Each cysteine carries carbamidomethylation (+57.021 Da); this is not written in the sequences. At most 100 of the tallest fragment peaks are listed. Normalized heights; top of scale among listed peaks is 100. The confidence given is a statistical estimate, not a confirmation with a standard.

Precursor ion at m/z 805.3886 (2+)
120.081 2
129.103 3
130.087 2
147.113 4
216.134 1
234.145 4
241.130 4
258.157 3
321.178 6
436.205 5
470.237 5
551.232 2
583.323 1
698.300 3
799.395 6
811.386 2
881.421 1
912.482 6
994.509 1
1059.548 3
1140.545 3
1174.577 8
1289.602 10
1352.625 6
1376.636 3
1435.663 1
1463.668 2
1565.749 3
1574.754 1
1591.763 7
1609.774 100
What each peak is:
  147.113 y1 +K
  234.145 y2 +S
  321.178 y3 +S
  436.205 y4 +D
  551.232 y5 +D
  698.300 y6 +F
  811.386 y7 +I
  1140.545 y10 +LSE
  1352.625 y12 +PD
  258.157 b2 +TR
  470.237 b4 +PD
  583.323 b5 +L
  799.395 b7 +SE
  912.482 b8 +I
  1059.548 b9 +F
  1174.577 b10 +D
  1289.602 b11 +D
  1376.636 b12 +S
  1463.668 b13 +S
  129.103 y1-18
  130.087 y1-17
  216.134 y2-18
  241.130 b2-17
  1609.774 p
  120.081 F immonium
ID: TRPDLSEIFDDSSK (99%)
PTMs: none | Elemental formula: C68H108N18O27 | Theoretical neutral mass: 1608.7631 Da | Cleavages seen: 10 of 13 | Observed mass: 1608.763 Da

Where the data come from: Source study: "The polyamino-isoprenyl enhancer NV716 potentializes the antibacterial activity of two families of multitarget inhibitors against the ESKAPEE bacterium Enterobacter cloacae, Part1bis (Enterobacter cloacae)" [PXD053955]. organism=Enterobacter cloacae. Sample conditions: strain: ATCC 23355; material: cell lysate; extract: streptavidin enrichment of click-labelled proteins. Digest: trypsin. The instrument used was Q Exactive Plus. Fragments with a clear isotope pattern were recalculated as singly charged ions.